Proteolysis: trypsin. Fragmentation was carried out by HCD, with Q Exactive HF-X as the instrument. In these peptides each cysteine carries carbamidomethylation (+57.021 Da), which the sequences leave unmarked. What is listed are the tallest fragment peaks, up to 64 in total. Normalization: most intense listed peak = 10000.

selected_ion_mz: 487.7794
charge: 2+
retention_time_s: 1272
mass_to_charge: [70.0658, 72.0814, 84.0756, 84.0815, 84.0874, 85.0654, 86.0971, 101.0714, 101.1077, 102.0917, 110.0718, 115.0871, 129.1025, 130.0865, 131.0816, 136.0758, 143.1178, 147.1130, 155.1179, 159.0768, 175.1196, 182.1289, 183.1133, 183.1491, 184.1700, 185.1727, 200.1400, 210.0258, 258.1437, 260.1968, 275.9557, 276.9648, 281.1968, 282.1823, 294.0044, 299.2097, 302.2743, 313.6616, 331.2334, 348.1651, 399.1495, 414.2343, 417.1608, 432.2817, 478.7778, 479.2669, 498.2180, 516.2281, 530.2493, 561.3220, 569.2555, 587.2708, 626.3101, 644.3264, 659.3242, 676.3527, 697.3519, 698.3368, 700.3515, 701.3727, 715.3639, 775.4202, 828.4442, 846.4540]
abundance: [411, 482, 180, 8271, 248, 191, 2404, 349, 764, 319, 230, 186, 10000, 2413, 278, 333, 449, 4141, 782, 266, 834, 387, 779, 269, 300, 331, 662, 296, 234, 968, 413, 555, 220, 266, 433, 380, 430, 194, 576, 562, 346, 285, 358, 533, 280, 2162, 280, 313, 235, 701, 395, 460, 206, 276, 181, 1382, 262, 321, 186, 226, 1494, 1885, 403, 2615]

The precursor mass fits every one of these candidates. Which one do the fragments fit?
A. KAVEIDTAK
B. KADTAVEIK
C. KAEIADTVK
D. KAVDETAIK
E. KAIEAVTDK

Answer: D
How many b and y ions match? 7 for A, 7 for B, 5 for C, 14 for D and 5 for E.

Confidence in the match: 0.99
Interpreted peaks: y1 +K at 147.1130, y2 +I at 260.1968, y3 +A at 331.2334, y4 +T at 432.2817, y5 +E at 561.3220, y6 +D at 676.3527, y7 +V at 775.4202, y8 +A at 846.4540, b2 +KA at 200.1400, b3 +V at 299.2097, b4 +D at 414.2343, b6 +ET at 644.3264, b7 +A at 715.3639, b8 +I at 828.4442, y1-18 at 129.1025, y1-17 at 130.0865, y6-17 at 659.3242, b2-18 at 182.1289, b2-17 at 183.1133, b3-18 at 281.1968, b3-17 at 282.1823, b6-18 at 626.3101, b6-18^2 at 313.6616, b7-18 at 697.3519, b7-17 at 698.3368, a1 at 101.1077, precursor-18^2 at 478.7778, precursor-17^2 at 479.2669, internal DETA at 417.1608, immonium V at 72.0814, immonium K-17 at 84.0815, immonium L/I at 86.0971